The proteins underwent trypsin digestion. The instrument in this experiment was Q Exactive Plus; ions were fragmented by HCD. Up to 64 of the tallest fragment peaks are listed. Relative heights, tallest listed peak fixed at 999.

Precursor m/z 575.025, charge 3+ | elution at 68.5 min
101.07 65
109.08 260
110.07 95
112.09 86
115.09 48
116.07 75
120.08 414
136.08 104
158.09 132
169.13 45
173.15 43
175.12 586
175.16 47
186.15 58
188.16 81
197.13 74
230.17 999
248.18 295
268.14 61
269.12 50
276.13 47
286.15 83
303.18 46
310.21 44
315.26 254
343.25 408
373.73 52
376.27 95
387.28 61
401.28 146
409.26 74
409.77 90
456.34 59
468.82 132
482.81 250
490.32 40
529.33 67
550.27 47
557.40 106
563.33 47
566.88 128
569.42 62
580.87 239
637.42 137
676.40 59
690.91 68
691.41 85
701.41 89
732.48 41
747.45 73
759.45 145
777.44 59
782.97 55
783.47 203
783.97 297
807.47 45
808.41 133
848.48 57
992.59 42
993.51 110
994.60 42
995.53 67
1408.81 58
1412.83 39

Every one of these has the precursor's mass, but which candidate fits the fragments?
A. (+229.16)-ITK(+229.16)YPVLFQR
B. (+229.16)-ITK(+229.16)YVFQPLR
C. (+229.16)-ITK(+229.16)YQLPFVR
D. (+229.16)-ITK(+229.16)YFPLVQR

Answer: A
b and y ions with a match: 10 for A, 6 for B, 6 for C and 7 for D.

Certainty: near certain, 99%
Peak assignments: y1 +R (175.12) | y2 +Q (303.18) | y4 +LF (563.33) | y6 +PV (759.45) | y9^2 +TK(+229.16)Y (690.91) | b1 +(+229.16)-I (343.25) | b3^2 +TK(+229.16) (401.28) | b4^2 +Y (482.81) | b6^2 +PV (580.87) | b7^2 +L (637.42) | y1-NH3 (158.09) | y2-NH3 (286.15) | a1 (315.26) | PVL internal (310.21) | immonium Q (101.07) | immonium R-NH3 (112.09) | immonium F (120.08) | immonium Y (136.08) | tag ion (230.17) | y9^2 M+1 (691.41)